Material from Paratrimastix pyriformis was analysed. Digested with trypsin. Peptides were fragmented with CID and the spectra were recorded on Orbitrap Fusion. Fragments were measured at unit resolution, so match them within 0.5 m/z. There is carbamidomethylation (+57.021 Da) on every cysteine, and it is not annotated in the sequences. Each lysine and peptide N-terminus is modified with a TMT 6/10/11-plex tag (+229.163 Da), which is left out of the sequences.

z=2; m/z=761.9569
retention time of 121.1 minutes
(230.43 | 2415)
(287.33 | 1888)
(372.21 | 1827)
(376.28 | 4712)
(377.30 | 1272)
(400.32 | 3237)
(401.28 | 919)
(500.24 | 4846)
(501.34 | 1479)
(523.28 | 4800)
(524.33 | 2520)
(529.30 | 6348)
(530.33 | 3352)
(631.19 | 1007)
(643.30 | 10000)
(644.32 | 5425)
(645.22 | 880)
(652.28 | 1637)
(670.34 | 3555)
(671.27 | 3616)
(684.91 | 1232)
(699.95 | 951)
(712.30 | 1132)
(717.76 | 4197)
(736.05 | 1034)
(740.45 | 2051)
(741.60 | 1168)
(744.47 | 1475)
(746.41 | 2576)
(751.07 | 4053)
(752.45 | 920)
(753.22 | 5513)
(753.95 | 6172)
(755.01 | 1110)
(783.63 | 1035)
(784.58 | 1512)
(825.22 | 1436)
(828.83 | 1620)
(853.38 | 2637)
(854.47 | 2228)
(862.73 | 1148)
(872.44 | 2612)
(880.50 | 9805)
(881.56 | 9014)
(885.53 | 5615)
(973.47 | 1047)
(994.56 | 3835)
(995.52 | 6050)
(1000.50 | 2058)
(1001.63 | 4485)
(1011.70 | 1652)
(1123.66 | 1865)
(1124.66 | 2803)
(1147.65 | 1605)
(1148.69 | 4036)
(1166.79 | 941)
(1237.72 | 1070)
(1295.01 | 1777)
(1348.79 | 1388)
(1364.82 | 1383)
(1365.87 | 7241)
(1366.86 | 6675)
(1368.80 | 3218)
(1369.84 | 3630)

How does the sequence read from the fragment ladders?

Taking the precursor at m/z 761.9569 with its charge of 2+, we get a neutral mass of 1521.899 Da.

y series, read from the C-terminus, beginning at water plus a proton (19.018):
y1 376.28: +357.26 = K(+229.16)
y2 523.28: +147.00 = F
y3 670.34: +147.06 = F
y5 880.50: +210.16 = perhaps L/I + P (order unknown)
y6 994.56: +114.06 = N
y7 1123.66: +129.10 = E
Taking the last y ion from MH+ leaves 399.25 = perhaps A + V, or G + L/I, after taking off the terminal +229.16 (order unknown)

Beginning at a proton (1.007), read the b ions from the N-terminus:
b2 400.32: +399.31 = perhaps A + V, or G + L/I, after taking off the terminal +229.16 (order unknown)
b3 529.30: +128.98 = E
b4 643.30: +114.00 = N
b5 740.45: +97.15 = P
b6 853.38: +112.93 = L/I
b7 1000.50: +147.12 = F
b8 1147.65: +147.15 = F
From the last b ion to the whole peptide (MH+, less water): 357.25 = K(+229.16)

What the steps support is (399.31 Da)ENPLFFK; they leave the rest open. Any L could be I.

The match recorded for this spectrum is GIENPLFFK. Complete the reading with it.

- (tmt)-GI: calculated 399.268, observed 399.31
Calculated mass 1521.896 Da; observed 1521.899 Da.

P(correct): 0.99
What each peak is:
ion	m/z
b4	643.30
y5	880.50
b3	529.30
precursor-H2O 2+	753.22
b4 13C	644.32
y2	523.28
y1	376.28
y6	994.56
y3	670.34
b2	400.32
b6	853.38
b7	1000.50
b5	740.45
y7	1123.66
a2	372.21
y3-H2O	652.28
b8	1147.65
y1 13C	377.30
b5 13C	741.60
b2 13C	401.28